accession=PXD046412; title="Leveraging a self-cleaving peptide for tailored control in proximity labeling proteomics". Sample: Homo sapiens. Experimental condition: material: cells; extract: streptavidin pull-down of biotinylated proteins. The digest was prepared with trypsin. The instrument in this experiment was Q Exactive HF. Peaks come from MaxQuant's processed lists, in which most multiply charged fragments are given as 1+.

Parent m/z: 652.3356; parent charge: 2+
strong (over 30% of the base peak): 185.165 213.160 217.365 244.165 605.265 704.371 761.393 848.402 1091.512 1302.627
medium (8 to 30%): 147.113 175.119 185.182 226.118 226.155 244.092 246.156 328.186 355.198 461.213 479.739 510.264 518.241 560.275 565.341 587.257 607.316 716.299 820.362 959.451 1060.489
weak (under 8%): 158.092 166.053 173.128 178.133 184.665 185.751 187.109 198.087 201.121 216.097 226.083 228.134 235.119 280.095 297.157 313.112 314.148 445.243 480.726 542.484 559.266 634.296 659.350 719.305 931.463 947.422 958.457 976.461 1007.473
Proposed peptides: {"LVDQSGPPHEPK": 0.99}
Modified residues: none
Theoretical neutral mass: 1302.6568 Da
Neutral mass: 1302.657 Da
Explained peaks: y1 147.113 | a2 185.165 | internal QS-H2O 198.087 | b2 213.160 | internal QS 216.097 | y2-H2O 226.155 | internal PH 235.119 | internal DQ 244.092 | y2 244.165 | b3 328.186 | y3-H2O 355.198 | internal PPHE 461.213 | y9-H2O 2+ 479.739 | y4 510.264 | y5 607.316 | y6 704.371 | y7 761.393 | b9 931.463 | y9-NH3 959.451 | y10 1091.512